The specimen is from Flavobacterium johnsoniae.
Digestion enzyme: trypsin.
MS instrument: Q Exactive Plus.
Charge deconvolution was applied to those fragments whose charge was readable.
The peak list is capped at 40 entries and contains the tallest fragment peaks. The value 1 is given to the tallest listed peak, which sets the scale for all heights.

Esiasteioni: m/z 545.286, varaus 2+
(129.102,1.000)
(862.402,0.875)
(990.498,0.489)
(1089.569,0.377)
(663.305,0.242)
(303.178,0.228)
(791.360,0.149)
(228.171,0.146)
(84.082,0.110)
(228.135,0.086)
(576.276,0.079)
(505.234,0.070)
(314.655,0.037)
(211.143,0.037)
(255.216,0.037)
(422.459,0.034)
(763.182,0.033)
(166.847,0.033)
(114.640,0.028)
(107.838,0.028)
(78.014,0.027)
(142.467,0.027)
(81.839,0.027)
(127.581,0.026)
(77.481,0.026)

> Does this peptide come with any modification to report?
No modifications to list.

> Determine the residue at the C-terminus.
Arginine, symbol R.

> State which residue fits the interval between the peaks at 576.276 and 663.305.
The observed gap, 87.029, agrees with the residue mass of serine (S), 87.032.

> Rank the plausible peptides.
#1 VKAQSASDAGR (99%)

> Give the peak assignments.
ion	m/z
y3	303.18
y5	505.23
y6	576.28
y7	663.31
y8	791.36
y9	862.40
y10	990.50
b2	228.17
b2-NH3	211.14
parent	1089.57
imm(K-NH3)	84.08

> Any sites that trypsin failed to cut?
Yes: after K2 (1 in all).

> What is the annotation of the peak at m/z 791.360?
That's y8 at m/z 791.360, in other words the last 8 residues (QSASDAGR), charge 1+.

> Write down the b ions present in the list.
b2.